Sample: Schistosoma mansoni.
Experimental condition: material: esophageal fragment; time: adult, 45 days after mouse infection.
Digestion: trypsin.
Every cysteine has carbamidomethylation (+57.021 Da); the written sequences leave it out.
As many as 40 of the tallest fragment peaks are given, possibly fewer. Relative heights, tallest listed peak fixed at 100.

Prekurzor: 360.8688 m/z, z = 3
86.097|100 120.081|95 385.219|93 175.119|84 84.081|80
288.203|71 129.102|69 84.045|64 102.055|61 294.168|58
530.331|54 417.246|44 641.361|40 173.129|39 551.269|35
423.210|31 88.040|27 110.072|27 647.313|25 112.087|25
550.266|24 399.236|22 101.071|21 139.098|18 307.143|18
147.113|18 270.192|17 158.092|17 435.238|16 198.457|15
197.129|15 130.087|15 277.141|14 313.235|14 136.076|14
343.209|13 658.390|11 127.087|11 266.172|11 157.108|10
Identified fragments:
84.045 → immonium E-H2O
86.097 → immonium L/I
101.071 → immonium Q
102.055 → immonium E
110.072 → immonium H
112.087 → immonium R-NH3
157.108 → y1-H2O+
158.092 → y1-NH3+
175.119 → y1+
266.172 → a2+
277.141 → b2-NH3+
288.203 → y2+
294.168 → b2+
399.236 → y3-H2O+
417.246 → y3+
423.210 → b3+
530.331 → y4+
551.269 → b4+
641.361 → y5-NH3+
658.390 → y5+
Peptide matches: {"RHEQLEIR": "high, 99%"}
Modifications: none | Chemical formula: C45H77N17O14 | Theoretical neutral mass: 1079.5836 Da | Error: +0.9 ppm | Intensity explained: 56% | Measured neutral mass: 1079.585 Da | Order not fixed by the main ion series: R1-H2
Likely interfering peptide: RLDFDCKK, 3+, precursor 361.19. Ions: y1+ 147.113, b2+ 270.192, b3+ 385.219, y3+ 435.238, y4+ 550.266, b5+ 647.313